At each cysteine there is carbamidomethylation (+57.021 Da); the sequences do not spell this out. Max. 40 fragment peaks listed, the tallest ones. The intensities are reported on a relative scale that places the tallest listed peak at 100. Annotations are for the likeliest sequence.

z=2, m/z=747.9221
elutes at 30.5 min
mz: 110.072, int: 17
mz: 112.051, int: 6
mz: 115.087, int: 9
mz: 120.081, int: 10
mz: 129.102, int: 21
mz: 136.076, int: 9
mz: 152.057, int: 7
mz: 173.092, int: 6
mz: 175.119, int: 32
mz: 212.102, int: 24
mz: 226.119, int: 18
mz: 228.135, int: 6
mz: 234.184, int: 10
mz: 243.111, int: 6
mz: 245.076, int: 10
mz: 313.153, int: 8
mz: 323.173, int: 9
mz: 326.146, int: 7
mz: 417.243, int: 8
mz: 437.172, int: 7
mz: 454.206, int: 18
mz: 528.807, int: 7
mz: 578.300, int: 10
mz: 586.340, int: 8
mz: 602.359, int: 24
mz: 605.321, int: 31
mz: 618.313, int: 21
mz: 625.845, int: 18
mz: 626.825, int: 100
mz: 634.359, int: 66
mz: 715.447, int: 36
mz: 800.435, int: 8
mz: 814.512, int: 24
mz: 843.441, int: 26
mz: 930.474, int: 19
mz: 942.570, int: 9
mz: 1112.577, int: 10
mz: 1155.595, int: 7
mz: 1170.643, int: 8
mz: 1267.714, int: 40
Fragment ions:
175.119,y1 +R
417.243,y3 +IE
602.359,y5 +GK
715.447,y6 +L
814.512,y7 +V
942.570,y8 +Q
528.807,y9²⁺ +N
1170.643,y10 +N
1267.714,y11 +P
634.359,y11²⁺
228.135,b2 +[Carbamyl]-AI
625.845,y11-NH3²⁺
326.146,PNN internal
454.206,PNNQ internal
Leading candidate: [Carbamyl]-AIPNNQVLGKIER 0.99
Modified residues: carbamylation on the N-terminus
Chemical formula: C64H111N21O20
Mass error: -1.2 ppm
Cleavages seen: 9 of 12
Protein's organism: Homo sapiens
Order not fixed by the main ion series: A1-I2, G9-K10, I11-E12

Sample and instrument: Sample from Homo sapiens. Recorded for this sample: material: lung tissue; clinical group: adjacent non-tumor lung; method: label-free LC-MS/MS, Q Exactive, basic reversed-phase fractionation; fraction: bRPLC fraction 04. Proteins were subjected to digestion with trypsin. Note that fragmentation was by HCD.